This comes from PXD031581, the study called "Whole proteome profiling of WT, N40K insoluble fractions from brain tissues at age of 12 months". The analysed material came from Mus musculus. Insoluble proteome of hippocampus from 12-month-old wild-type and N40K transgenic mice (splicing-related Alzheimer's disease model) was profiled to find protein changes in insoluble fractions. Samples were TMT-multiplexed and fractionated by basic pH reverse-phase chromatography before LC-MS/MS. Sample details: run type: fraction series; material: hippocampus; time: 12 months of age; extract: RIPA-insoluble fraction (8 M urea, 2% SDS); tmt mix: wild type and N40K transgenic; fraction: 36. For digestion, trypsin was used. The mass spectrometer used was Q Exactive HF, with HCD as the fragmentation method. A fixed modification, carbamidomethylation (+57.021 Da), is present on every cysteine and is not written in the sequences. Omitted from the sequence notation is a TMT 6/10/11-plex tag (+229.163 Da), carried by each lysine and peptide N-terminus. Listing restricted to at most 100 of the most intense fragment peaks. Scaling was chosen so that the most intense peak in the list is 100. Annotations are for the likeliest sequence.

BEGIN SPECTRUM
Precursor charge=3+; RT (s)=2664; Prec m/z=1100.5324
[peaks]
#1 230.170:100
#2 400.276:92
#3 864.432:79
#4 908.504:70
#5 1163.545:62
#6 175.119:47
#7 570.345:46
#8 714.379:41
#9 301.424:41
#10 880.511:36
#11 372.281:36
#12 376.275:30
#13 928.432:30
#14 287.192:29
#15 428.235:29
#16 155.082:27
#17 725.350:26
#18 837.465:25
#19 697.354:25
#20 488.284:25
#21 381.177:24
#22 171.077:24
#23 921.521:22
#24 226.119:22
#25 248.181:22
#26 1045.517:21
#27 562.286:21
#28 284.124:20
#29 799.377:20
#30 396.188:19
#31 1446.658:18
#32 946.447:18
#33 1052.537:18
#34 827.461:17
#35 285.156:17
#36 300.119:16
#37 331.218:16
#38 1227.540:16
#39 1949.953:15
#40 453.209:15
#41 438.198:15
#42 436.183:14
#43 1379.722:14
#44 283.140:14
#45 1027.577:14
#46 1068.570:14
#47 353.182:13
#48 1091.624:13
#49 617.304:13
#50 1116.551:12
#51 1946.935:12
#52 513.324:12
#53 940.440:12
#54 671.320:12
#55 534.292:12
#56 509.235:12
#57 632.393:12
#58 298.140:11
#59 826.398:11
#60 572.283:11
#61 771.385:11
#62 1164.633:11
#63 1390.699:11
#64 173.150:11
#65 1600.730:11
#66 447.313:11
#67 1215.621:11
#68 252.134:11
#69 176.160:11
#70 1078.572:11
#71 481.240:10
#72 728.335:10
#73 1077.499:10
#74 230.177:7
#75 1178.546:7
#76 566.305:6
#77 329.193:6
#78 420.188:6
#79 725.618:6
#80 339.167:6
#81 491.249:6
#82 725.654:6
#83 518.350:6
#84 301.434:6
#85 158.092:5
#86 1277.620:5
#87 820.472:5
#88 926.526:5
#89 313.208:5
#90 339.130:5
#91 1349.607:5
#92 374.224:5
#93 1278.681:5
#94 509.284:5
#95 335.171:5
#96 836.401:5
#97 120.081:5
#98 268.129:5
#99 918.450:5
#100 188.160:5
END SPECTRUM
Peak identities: 175.119 y1, 329.193 y3, 928.432 y10, 1227.540 y13, 287.192 b1, 400.276 b2, 513.324 b3, 570.345 b4, 837.465 b7, 908.504 b8, 1078.572 b10, 158.092 y1-NH3, 509.284 y5-CH4SO, 566.305 y6-CH4SO, 864.432 y10-CH4SO, 1163.545 y13-CH4SO, 1349.607 y15-CH4SO, 1446.658 y16-CH4SO, 1600.730 y18-CH4SO, 372.281 a2, 880.511 a8, 252.134 internal GPP, 268.129 internal P(+15.99)GP, 283.140 internal GPQ, 284.124 internal PGE, 300.119 internal GEP(+15.99), 339.167 internal PP(+15.99)GA, 381.177 internal P(+15.99)GPP(+15.99), 396.188 internal P(+15.99)GPQ, 438.198 internal P(+15.99)GPP(+15.99)G, 453.209 internal P(+15.99)GPQG, 509.235 internal P(+15.99)GPP(+15.99)GA, 120.081 F immonium, 230.170 whole tag
Best hit: GLP(+15.99)GPP(+15.99)GAP(+15.99)GPQGFQGPPGEP(+15.99)GEPGGSGPM(+15.99)GPR (0.35)